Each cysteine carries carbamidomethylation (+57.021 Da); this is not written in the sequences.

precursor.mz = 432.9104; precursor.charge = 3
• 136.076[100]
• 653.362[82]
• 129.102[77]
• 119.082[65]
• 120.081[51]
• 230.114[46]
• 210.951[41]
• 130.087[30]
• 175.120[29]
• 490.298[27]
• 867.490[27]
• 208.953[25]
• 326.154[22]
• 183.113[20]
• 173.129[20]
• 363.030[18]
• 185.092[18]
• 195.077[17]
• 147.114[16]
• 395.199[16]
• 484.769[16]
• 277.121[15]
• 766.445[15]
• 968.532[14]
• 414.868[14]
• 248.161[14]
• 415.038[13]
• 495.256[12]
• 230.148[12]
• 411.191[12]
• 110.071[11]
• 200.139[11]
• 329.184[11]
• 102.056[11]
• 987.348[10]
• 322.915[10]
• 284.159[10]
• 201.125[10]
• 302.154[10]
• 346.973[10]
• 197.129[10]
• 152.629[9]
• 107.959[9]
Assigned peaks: y1-H2O = 129.102, y1-NH3 = 130.087, imm(Y) = 136.076, y1 = 147.114, internal VT-CO = 173.129, internal VT-H2O = 183.113, internal VT = 201.125, b2 = 230.114, y2-H2O = 230.148, y2 = 248.161, b3 = 329.184, y8²⁺ = 484.769, y4 = 490.298, y5 = 653.362, y6 = 766.445, y7 = 867.490, y8 = 968.532
Putative IDs:
  TQVTTIYNKTK - 99%
Molecular formula: C57H97N15O19; Calculated monoisotopic mass: 1295.7085 Da; Precursor mass error: +0.7 ppm; Bond coverage: 8 of 10; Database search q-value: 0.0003; From protein: Large ribosomal subunit protein mL58 (MRPL20, P22354); Location: 26-36; Residues the ladder does not order: T1-Q2, N8-K9

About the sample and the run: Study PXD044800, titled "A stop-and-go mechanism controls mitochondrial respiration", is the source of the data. Species of origin: Saccharomyces cerevisiae. The sample: material: mitochondria. Proteins were subjected to digestion with trypsin. Instrument for these spectra: Orbitrap Exploris 480.